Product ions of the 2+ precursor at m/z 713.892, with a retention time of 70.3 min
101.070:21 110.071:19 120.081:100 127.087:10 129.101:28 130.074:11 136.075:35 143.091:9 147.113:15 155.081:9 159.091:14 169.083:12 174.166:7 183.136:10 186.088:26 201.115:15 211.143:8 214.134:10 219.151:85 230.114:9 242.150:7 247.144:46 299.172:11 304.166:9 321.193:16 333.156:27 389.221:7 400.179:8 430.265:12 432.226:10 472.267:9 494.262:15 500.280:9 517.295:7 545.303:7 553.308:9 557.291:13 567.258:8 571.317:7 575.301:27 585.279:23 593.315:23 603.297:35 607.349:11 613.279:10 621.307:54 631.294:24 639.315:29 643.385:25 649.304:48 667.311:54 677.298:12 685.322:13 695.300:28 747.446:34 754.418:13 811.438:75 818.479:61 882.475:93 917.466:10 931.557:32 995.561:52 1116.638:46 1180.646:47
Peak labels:
147.11	y1 +K
494.26	y4 +M(+15.99)SI
607.35	y5 +L
754.42	y6 +F
811.44	y7 +G
882.48	y8 +A
995.56	y9 +L
1180.65	y11 +GQ
247.14	b2 +VF
304.17	b3 +G
432.23	b4 +Q
129.10	y1-H2O
430.27	y4-CH4SO
747.45	y7-CH4SO
818.48	y8-CH4SO
931.56	y9-CH4SO
553.31	y10-H2O(2+)
1116.64	y11-CH4SO
219.15	a2
242.15	int. LAG
299.17	int. GQL
333.16	int. FGQ
389.22	int. LAGF
101.07	immonium Q
120.08	immonium F
Candidate sequences:
1) VFGQLAGFLM(+15.99)SIK, probability 0.99
Modifications: oxidation on M10; Formula: C67H107N15O17S; Intensity explained: 55%; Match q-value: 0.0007; Observed mass: 1425.769 Da

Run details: Protease for the digest: trypsin.